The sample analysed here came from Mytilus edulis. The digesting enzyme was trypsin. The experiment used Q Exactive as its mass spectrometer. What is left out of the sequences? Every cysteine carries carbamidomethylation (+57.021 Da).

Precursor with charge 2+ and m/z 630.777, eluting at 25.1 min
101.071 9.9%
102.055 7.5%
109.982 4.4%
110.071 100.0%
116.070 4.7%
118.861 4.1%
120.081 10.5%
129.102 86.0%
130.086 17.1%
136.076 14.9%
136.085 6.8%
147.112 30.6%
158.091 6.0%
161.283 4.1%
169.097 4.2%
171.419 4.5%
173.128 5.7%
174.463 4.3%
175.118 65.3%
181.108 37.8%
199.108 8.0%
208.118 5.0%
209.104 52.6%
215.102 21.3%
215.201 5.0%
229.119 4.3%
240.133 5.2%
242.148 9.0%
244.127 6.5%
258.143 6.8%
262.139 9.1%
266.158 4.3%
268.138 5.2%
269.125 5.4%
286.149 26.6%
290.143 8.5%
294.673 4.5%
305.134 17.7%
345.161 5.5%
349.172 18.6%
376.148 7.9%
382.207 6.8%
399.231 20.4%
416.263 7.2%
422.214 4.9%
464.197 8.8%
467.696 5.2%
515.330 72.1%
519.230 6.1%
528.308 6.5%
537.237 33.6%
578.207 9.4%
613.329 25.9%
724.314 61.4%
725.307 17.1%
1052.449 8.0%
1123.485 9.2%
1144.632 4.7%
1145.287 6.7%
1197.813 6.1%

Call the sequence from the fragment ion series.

The precursor appears at m/z 630.777 with charge 2+; its neutral mass is 1259.539 Da.

The y ladder begins at 19.018 (water plus a proton) and is read from the C-terminus:
y1 147.112: +128.094 = K
y2 262.139: +115.027 = D
y3 349.172: +87.033 = S
y4 464.197: +115.025 = D
y6 724.314: +260.117 = a gap consistent with L/I + M(+15.99), or P + Y
y? 1052.449: +328.135 = residues left unassigned
y? 1123.485: +71.036 = A
Beyond the last y ion, up to the whole peptide (MH+): 137.06 = H

b series, N-terminal residue first, counted from a proton (1.007):
b2 209.104: +208.097 = a gap consistent with A + H
b4 422.214: +213.110 = a gap consistent with G + R, or N + V
b5 537.237: +115.023 = D

That gives HA<gap 213.110>D<gap 260.117>DSDK; these steps do not settle the rest.

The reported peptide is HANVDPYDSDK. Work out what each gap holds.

The gap of 213.110 is NV, calculated 213.111.
The gap of 260.117 is PY, calculated 260.116.
Whole peptide: calculated 1259.542 Da, measured 1259.539.

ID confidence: high
What each peak is: 147.11 y1, 262.14 y2, 349.17 y3, 464.20 y4, 724.31 y6, 1052.45 y9, 1123.49 y10, 209.10 b2, 422.21 b4, 537.24 b5, 269.13 b5^2+, 129.10 y1-H2O, 130.09 y1-NH3, 244.13 y2-H2O, 305.13 b3-H2O, 519.23 b5-H2O, 181.11 a2, 215.10 VD internal, 376.15 DPY internal, 578.21 PYDSD internal, 110.07 immonium H, 136.08 immonium Y